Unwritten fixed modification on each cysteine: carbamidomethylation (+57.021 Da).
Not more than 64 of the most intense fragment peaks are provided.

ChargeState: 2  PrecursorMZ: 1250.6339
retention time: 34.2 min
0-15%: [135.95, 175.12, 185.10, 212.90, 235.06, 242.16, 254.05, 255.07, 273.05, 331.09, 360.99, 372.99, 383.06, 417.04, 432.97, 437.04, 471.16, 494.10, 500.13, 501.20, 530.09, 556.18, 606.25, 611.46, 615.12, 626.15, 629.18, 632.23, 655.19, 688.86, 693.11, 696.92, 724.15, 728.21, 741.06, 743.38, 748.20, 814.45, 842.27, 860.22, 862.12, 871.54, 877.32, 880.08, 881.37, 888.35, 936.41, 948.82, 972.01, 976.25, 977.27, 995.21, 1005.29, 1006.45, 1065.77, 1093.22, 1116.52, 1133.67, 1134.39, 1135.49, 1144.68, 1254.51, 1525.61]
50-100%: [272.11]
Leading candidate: VLGTEELYAYLDKYNIDLDPR, probability 99%
Elemental formula: C114H174N26O37
Calculated mass: 2499.2533 Da
Cleavages seen: 8 of 20
Source protein: Casein kinase II subunit alpha (CkIIalpha, P08181)
Precursor neutral mass: 2499.253 Da
Stretches of unproven order: V1-L2, G3-E6, Y8-K13, N15-I16, D17-D19
Peaks accounted for:
- y1, 175.12
- y2, 272.11
- y5, 615.12
- y7, 842.27
- y8, 1005.29
- y14 2+, 880.08
- y15 2+, 936.41
- b2, 212.90
- b6, 629.18
- y2-NH3, 255.07
- b8-NH3, 888.35
- y8 iso1, 1006.45

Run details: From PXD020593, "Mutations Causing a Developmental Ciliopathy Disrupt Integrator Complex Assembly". Species in the dataset: Drosophila melanogaster and Homo sapiens. Sample conditions: strain: S2. enzyme=trypsin. Acquired on Orbitrap Fusion. Fragment masses are of low resolution, good to about 0.5 m/z.